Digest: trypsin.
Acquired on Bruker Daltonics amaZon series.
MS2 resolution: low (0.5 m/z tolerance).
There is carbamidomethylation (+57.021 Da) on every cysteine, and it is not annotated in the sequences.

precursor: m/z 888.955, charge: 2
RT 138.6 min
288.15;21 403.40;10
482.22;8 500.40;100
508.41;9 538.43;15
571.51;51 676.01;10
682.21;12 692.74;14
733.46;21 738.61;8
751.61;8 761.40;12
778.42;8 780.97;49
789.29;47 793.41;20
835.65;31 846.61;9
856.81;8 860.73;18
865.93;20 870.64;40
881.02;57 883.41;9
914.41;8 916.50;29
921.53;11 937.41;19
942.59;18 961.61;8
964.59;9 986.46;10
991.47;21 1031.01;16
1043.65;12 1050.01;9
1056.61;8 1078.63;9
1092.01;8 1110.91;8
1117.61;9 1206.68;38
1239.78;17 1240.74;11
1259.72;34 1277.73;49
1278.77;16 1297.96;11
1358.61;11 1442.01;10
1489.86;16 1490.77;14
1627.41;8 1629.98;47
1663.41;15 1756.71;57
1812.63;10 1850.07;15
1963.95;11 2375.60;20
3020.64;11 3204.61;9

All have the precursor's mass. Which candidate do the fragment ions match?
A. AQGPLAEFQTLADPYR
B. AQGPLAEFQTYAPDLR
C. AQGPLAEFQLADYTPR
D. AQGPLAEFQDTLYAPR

B; AQGPLAEFQTYAPDLR.

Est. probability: 0.98
Matched peaks: 288.15 y2, 403.40 y3, 500.40 y4, 571.51 y5, 835.65 y7, 1239.78 y10, 789.29 y14^2+, 538.43 b6, 942.59 b9, 1043.65 b10, 1206.68 b11, 1277.73 b12, 1489.86 b14, 1259.72 b12-H2O, 1240.74 y10 M+1, 1278.77 b12 M+1, 1490.77 b14 M+1